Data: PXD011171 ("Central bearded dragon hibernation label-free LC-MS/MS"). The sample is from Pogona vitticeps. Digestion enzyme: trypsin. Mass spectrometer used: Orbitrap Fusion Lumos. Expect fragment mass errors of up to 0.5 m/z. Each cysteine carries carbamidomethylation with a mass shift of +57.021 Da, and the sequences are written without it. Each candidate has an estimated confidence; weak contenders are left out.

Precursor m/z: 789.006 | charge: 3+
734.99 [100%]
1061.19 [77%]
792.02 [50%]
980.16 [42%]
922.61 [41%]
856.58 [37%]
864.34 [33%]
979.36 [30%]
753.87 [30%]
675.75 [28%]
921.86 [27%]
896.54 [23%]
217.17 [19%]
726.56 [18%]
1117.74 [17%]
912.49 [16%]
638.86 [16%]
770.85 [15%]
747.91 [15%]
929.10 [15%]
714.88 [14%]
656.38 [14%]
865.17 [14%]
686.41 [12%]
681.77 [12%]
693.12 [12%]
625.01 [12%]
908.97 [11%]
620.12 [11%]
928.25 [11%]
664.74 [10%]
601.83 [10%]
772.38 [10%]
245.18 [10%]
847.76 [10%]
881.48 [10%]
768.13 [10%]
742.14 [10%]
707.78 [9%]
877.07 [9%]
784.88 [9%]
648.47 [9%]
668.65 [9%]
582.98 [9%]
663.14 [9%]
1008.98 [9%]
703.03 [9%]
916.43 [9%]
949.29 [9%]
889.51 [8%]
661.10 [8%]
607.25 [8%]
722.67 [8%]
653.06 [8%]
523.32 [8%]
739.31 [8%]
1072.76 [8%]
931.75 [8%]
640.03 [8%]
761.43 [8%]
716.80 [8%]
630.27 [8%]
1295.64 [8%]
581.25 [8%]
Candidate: MLYDMENPPSEEYFGRCAR, 0.99
Calculated mass: 2363.9973 Da
Explained intensity: 39%
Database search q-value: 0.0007
Precursor neutral mass: 2363.996 Da
Residues the ladder does not order: P9-R19
Assignments:
217.17	a2
245.18	b2
523.32	b4
686.41	y11²⁺
707.78	y17³⁺
734.99	y12²⁺
792.02	y13²⁺
856.58	y14²⁺
912.49	y7-NH3
921.86	y15²⁺
979.36	y16²⁺
1061.19	y17²⁺
1117.74	y18²⁺